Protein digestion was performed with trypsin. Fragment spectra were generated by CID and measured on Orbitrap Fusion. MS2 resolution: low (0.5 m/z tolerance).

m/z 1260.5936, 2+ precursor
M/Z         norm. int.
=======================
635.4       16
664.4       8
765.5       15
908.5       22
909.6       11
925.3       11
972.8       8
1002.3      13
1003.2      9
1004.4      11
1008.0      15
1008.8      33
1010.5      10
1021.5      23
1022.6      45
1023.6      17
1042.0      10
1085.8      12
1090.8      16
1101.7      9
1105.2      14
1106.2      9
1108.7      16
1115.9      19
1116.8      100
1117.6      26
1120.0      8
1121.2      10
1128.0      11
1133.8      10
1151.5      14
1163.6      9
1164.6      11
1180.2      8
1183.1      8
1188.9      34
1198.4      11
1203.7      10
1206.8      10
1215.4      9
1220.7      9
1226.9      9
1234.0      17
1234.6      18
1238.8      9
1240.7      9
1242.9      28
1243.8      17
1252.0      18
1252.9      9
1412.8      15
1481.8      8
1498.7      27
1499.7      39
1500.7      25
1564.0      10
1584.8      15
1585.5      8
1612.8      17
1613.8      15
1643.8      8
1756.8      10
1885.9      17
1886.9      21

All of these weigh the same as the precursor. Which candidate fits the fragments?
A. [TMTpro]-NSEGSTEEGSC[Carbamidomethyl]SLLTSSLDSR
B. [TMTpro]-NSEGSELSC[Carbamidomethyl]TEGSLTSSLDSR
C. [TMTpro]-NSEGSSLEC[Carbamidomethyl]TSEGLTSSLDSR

B

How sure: 99%
Peak identities: 635.4 is b3, 664.4 is y6, 765.5 is y7, 908.5 is b6, 909.6 is b6 13C, 1008.0 is y19 2+, 1021.5 is b7, 1022.6 is y10, 1023.6 is y10 13C, 1108.7 is b8, 1151.5 is y11, 1234.6 is y12-H2O, 1240.7 is a9, 1412.8 is y13, 1481.8 is y14-H2O or b11-NH3, 1498.7 is b11, 1499.7 is y14, 1500.7 is y14 13C, 1612.8 is y15, 1613.8 is y15 13C, 1885.9 is y18, 1886.9 is y18 13C